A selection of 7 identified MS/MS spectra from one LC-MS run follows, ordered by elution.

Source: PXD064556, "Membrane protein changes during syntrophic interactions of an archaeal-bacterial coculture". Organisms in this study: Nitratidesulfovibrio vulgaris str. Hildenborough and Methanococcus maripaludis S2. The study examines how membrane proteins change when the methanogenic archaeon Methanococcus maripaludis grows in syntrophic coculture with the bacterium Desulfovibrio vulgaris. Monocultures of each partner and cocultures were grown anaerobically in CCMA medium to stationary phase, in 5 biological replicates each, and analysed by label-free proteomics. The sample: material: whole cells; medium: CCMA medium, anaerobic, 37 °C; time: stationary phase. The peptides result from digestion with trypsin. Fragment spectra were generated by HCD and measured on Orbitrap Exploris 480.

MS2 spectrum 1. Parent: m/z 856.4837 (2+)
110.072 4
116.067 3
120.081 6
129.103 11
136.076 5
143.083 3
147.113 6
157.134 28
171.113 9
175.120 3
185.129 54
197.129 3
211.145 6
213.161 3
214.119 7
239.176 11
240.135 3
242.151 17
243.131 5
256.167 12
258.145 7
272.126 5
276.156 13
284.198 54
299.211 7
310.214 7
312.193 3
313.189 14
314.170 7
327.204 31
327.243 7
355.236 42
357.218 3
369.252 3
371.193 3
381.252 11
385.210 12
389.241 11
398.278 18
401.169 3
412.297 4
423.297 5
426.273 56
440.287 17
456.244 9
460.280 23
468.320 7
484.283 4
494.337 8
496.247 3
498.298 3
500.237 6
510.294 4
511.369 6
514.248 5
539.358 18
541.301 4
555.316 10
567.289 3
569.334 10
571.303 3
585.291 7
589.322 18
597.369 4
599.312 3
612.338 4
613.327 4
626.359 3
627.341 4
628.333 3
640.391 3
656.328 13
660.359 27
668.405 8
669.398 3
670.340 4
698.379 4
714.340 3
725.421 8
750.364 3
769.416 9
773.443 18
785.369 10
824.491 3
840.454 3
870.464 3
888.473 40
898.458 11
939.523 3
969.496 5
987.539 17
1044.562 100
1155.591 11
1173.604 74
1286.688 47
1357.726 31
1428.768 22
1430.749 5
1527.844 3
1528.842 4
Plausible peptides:
* ALVAALEGVDIAEAIEK: 99%
Matched peaks: {"1044.562": "y(10)", "1173.604": "y(11)", "426.273": "b(5)", "185.129": "b(2)", "284.198": "b(3)", "1286.688": "y(12)", "355.236": "b(4)", "888.473": "y(8)", "1357.726": "y(13)", "157.134": "a(2)", "660.359": "y(6)", "460.280": "y(4)", "1428.768": "y(14)", "398.278": "a(5)", "773.443": "y(7)", "589.322": "y(5)", "539.358": "b(6)", "242.151": "internal VAA", "987.539": "y(9)", "276.156": "y(2)", "385.210": "internal AALE", "256.167": "internal AAL", "129.103": "y(1)-H2O", "1155.591": "y(11)-H2O", "389.241": "y(3)", "171.113": "internal VA", "668.405": "b(7)", "725.421": "b(8)", "314.170": "internal ALE", "258.145": "y(2)-H2O", "327.243": "a(4)", "147.113": "y(1)", "272.126": "internal GVD", "1528.842": "y(15) M+1", "143.083": "internal AA", "371.193": "internal ALEG", "824.491": "b(9)", "1527.844": "y(15)", "213.161": "internal LV", "939.523": "b(10)", "870.464": "y(8)-H2O", "401.169": "internal EGVD"}

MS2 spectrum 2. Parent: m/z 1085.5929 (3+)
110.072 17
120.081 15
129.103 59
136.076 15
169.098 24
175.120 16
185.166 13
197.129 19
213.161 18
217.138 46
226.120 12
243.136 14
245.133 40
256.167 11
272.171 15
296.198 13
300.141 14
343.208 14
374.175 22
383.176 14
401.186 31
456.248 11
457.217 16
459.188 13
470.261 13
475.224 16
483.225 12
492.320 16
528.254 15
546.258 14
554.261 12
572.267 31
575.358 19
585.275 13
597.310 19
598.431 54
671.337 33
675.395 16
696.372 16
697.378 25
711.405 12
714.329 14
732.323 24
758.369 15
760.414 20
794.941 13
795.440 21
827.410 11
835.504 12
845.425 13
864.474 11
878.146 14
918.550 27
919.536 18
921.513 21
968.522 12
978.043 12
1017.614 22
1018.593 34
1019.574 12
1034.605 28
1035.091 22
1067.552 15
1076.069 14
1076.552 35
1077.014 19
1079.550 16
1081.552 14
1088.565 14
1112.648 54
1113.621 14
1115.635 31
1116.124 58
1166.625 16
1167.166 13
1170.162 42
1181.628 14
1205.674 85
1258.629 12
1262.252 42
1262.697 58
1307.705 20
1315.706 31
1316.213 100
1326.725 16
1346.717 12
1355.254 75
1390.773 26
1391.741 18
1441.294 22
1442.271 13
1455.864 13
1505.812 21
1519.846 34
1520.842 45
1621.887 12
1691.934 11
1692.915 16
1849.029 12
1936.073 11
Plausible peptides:
* MLETAGEIADGVLINASNPKDFEAAVPLIKK: 99%
Matched peaks: {"1205.674": "y(23)²⁺", "1355.254": "y(26)²⁺", "129.103": "y(1)-H2O", "598.431": "y(5)", "1112.648": "y(21)²⁺", "217.138": "a(2)", "1170.162": "y(22)²⁺", "245.133": "b(2)", "1034.605": "y(19)²⁺", "1390.773": "y(27)²⁺", "732.323": "b(7)", "1441.294": "y(28)²⁺", "374.175": "b(3)", "1505.812": "y(29)²⁺", "921.513": "y(17)²⁺", "1326.725": "y(25)²⁺", "475.224": "b(4)", "457.217": "b(4)-H2O", "528.254": "b(5)-H2O", "120.081": "imm(F)", "546.258": "b(5)", "1455.864": "y(13)", "585.275": "b(6)-H2O", "978.043": "y(18)²⁺", "1346.717": "y(26)-NH3²⁺", "864.474": "y(16)²⁺", "827.410": "b(8)-H2O"}

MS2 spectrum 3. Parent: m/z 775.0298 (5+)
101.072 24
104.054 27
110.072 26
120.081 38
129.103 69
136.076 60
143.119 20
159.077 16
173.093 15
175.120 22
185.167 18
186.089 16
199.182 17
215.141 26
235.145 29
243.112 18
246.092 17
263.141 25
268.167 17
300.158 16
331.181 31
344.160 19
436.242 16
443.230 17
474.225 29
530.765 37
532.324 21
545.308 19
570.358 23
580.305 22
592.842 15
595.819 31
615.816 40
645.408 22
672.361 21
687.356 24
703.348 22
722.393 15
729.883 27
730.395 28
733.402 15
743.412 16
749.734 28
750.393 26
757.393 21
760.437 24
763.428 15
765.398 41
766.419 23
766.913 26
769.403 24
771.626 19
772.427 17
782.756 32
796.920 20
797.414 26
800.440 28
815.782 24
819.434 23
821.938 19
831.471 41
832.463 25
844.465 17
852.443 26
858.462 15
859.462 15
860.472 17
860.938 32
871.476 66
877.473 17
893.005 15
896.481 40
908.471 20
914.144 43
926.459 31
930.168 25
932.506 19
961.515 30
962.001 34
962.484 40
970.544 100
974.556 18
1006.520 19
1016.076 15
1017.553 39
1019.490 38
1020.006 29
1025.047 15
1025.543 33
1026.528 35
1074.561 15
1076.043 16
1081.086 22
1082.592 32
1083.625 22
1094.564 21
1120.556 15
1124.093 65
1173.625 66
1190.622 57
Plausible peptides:
* KAMLQDIAVLTGGQVVSEDMGIKLENISVADLGTAKR: 90%
Matched peaks: {"970.544": "b(9)", "871.476": "b(8)", "1173.625": "y(22)²⁺", "1124.093": "y(21)²⁺", "831.471": "y(8)", "896.481": "y(26)³⁺", "782.756": "y(22)³⁺", "331.181": "b(3)", "800.440": "b(7)", "749.734": "y(21)³⁺", "104.054": "imm(M)", "930.168": "y(27)³⁺", "760.437": "y(7)", "101.072": "imm(Q)", "815.782": "y(23)³⁺", "687.356": "b(6)", "645.408": "y(6)", "175.120": "y(1)", "1083.625": "b(10)", "532.324": "y(5)", "344.160": "internal TGGQ", "771.626": "parent-NH3⁵⁺", "243.112": "internal GGQ", "877.473": "y(25)³⁺", "743.412": "y(7)-NH3", "300.158": "internal DIA", "436.242": "b(8)²⁺", "763.428": "b(15)²⁺", "858.462": "y(24)³⁺", "592.842": "b(11)²⁺"}

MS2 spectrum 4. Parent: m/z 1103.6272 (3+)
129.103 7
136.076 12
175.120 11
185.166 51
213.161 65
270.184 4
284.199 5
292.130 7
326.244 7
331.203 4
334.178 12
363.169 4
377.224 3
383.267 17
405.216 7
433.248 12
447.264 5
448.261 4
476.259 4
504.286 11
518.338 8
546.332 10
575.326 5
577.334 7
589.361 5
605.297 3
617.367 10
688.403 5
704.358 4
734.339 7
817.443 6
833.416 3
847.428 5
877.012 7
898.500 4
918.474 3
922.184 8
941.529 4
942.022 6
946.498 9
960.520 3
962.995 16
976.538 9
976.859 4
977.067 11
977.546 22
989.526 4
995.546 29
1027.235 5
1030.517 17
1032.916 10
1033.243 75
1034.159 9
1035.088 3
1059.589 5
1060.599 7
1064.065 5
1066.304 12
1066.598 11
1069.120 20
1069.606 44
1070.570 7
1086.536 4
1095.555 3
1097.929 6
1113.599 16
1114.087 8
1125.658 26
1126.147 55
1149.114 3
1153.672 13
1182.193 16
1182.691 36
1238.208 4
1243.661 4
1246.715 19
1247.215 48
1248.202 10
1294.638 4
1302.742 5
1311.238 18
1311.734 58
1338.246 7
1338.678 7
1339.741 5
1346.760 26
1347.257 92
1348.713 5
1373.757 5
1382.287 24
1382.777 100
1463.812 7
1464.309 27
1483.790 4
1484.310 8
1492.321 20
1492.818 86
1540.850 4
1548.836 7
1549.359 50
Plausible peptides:
* IVIGYAAEEILALAEKEKVDLIIMGTHGRR: 99%
Matched peaks: {"213.161": "b(2)", "1126.147": "b(21)-H2O²⁺", "185.166": "a(2)", "1247.215": "y(22)²⁺ M+1", "1069.606": "b(20)-H2O²⁺", "1182.691": "b(22)-H2O²⁺", "1346.760": "y(24)²⁺", "1125.658": "y(20)²⁺", "1382.287": "y(25)²⁺", "1069.120": "y(19)²⁺", "1492.321": "y(27)²⁺", "1246.715": "y(22)²⁺", "1311.238": "y(23)²⁺", "383.267": "b(4)", "1182.193": "y(21)²⁺", "1153.672": "y(10)", "334.178": "internal IGY", "433.248": "internal VIGY", "136.076": "imm(Y)", "175.120": "y(1)", "1032.916": "y(28)³⁺", "617.367": "b(6)", "546.332": "b(5)", "1248.202": "b(23)²⁺", "946.498": "b(9)", "518.338": "a(5)", "1548.836": "y(28)²⁺", "405.216": "internal IGYA", "1060.599": "y(19)-NH3²⁺", "1338.246": "y(24)-NH3²⁺", "1463.812": "y(26)²⁺", "292.130": "internal GYA", "577.334": "y(10)²⁺", "877.012": "y(15)²⁺", "326.244": "b(3)", "817.443": "b(8)", "1097.929": "parent-NH3³⁺", "1302.742": "y(23)-NH3²⁺", "1059.589": "b(10)", "688.403": "b(7)", "1373.757": "y(25)-NH3²⁺", "941.529": "y(16)²⁺", "898.500": "b(17)-H2O²⁺", "270.184": "internal VIG", "1238.208": "y(22)-NH3²⁺", "363.169": "internal GYAA", "1483.790": "y(27)-NH3²⁺"}

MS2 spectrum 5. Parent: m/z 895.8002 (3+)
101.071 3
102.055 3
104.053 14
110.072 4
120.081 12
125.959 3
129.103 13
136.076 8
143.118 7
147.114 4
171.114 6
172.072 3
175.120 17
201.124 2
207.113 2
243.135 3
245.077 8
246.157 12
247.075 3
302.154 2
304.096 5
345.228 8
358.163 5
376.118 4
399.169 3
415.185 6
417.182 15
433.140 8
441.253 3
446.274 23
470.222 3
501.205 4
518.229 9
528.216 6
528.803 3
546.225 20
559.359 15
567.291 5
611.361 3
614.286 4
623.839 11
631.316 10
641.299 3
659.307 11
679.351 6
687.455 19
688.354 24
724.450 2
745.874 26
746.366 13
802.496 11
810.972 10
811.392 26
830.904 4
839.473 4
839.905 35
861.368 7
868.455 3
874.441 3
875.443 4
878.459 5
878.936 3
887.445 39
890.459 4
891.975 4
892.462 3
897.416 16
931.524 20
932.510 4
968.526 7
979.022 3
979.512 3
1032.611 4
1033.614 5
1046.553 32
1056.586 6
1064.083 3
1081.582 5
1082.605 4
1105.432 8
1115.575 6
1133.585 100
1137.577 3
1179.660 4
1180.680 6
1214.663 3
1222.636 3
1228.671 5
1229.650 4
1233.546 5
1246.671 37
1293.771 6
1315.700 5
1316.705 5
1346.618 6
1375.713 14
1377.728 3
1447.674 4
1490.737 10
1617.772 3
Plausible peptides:
* NGAGLM(ox)GLGVQAGDISFIEDLTHVVR: 90%
Matched peaks: {"175.120": "y(1)", "104.053": "imm(M)", "120.081": "imm(F)", "968.526": "y(8)", "1228.671": "y(10)", "1316.705": "y(11) M+1", "1315.700": "y(11)", "1081.582": "y(9)", "110.072": "imm(H)", "839.473": "y(7)", "101.071": "imm(Q)", "172.072": "b(2)", "611.361": "y(5)", "102.055": "imm(E)", "724.450": "y(6)"}

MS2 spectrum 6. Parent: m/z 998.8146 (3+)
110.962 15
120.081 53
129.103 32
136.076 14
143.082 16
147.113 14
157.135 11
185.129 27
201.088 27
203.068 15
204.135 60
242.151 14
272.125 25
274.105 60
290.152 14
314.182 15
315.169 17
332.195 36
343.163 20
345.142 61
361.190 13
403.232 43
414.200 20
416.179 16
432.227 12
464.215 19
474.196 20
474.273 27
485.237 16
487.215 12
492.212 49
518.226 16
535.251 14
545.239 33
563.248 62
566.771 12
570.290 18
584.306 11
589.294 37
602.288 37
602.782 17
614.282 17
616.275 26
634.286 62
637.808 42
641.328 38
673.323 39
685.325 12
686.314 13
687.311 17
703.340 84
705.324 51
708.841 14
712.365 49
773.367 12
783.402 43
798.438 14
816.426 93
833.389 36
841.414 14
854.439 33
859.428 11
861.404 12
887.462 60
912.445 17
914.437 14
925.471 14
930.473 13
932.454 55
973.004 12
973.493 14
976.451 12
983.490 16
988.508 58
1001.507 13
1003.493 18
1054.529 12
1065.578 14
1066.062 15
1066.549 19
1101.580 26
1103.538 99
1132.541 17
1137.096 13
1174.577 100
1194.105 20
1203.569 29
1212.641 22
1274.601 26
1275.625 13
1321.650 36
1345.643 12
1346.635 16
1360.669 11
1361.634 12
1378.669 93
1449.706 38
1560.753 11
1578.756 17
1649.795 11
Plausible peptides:
* SDAAFAAAQVAEAAAAEAGFADTALNDAAQGK: 99%
Matched peaks: {"1174.577": "y(12)", "1103.538": "y(11)", "816.426": "y(8)", "1378.669": "y(14)", "703.340": "y(7)", "634.286": "b(7)", "563.248": "b(6)", "345.142": "b(4)", "274.105": "b(3)", "887.462": "y(9)", "204.135": "y(2)", "988.508": "y(10)", "932.454": "b(10)", "120.081": "imm(F)", "705.324": "b(8)", "492.212": "b(5)", "403.232": "y(4)", "1449.706": "y(15)", "589.294": "y(6)", "332.195": "y(3)", "833.389": "b(9)", "1321.650": "y(13)", "545.239": "b(6)-H2O", "129.103": "y(1)-H2O", "1203.569": "b(13)", "474.273": "y(5)", "201.088": "internal AE", "185.129": "internal AL", "1274.601": "b(14)", "616.275": "b(7)-H2O", "272.125": "internal AEA", "414.200": "internal ALND", "343.163": "internal LND", "474.196": "b(5)-H2O", "464.215": "a(5)", "1003.493": "b(11)", "315.169": "y(3)-NH3", "687.311": "b(8)-H2O", "1578.756": "y(16)", "1132.541": "b(12)", "1346.635": "b(15) M+1", "143.082": "internal AA", "314.182": "y(3)-H2O", "203.068": "b(2)", "147.113": "y(1)", "535.251": "a(6)", "290.152": "internal AAF", "914.437": "b(10)-H2O", "686.314": "y(7)-NH3", "361.190": "internal AAFA", "1361.634": "y(14)-NH3", "1345.643": "b(15)", "685.325": "y(7)-H2O", "157.135": "internal AL-CO", "1360.669": "y(14)-H2O", "1649.795": "y(17)", "1560.753": "y(16)-H2O"}

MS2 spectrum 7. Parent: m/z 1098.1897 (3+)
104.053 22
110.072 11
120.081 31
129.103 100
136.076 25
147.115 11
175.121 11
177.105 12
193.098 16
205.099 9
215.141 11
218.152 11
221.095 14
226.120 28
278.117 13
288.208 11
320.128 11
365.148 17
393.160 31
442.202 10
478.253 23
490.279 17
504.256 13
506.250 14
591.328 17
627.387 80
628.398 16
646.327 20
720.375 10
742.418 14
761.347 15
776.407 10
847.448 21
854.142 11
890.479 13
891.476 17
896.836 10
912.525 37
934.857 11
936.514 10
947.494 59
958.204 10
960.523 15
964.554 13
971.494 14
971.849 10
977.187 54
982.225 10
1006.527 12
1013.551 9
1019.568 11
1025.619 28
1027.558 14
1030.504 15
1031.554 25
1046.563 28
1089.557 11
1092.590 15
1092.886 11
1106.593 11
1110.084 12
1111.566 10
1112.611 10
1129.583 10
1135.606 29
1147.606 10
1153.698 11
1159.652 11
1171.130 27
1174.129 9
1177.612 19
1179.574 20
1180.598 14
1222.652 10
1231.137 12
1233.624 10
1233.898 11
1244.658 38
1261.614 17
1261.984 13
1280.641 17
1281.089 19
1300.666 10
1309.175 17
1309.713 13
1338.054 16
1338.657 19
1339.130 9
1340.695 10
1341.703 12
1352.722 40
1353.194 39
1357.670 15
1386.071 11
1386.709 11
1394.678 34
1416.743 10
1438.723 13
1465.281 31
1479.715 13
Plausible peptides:
* GFMGILNGDYDHLAEGDFYMVGGIEMALEK: 90%
Matched peaks: {"129.103": "y(1)-H2O", "947.494": "y(9)", "120.081": "imm(F)", "393.160": "b(4)", "1046.563": "y(10)", "136.076": "imm(Y)", "478.253": "a(5)", "104.053": "imm(M)", "1177.612": "y(11)", "591.328": "y(5)", "506.250": "b(5)", "890.479": "y(8)", "177.105": "a(2)", "1341.703": "y(12) M+1", "110.072": "imm(H)", "147.115": "y(1)", "1340.695": "y(12)", "720.375": "y(6)", "205.099": "b(2)"}